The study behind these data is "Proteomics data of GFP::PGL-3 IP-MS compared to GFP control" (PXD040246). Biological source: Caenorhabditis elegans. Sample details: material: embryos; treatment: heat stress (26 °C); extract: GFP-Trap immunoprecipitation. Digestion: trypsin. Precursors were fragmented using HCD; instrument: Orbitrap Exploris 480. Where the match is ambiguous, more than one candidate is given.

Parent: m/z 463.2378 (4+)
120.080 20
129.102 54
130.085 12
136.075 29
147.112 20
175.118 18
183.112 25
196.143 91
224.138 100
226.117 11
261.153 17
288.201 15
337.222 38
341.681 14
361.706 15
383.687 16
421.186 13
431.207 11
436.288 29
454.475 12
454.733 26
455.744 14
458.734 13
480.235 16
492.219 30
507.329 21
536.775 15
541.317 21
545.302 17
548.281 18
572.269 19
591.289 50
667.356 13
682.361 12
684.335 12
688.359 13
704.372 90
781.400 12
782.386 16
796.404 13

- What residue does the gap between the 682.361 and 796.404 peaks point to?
  Gap: 114.043 | Match: asparagine (N) | Residue mass: 114.043

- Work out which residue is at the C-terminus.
  R = arginine.

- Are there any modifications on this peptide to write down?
  The answer is no.

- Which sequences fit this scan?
    QVIHNGEIYNHQELR (very high, 99%)

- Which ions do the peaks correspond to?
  {"y1 +R": 175.118, "y2 +L": 288.201, "y4 +QE": 545.302, "y5 +H": 682.361, "y5^2": 341.681, "y6 +N": 796.404, "y7^2 +Y": 480.235, "y8^2 +I": 536.775, "precursor-18^4": 458.734, "Imm-Y": 136.075}

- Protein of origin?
  Asparagine synthetase [glutamine-hydrolyzing] (asns-2, Q21463), residues 74 to 88.

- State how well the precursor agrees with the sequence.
  Theoretical m/z 463.2380; mass error -0.5 ppm.

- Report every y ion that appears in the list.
  y1, y2, y4, y5, y6, y7 and y8.

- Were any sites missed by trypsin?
  No missed sites.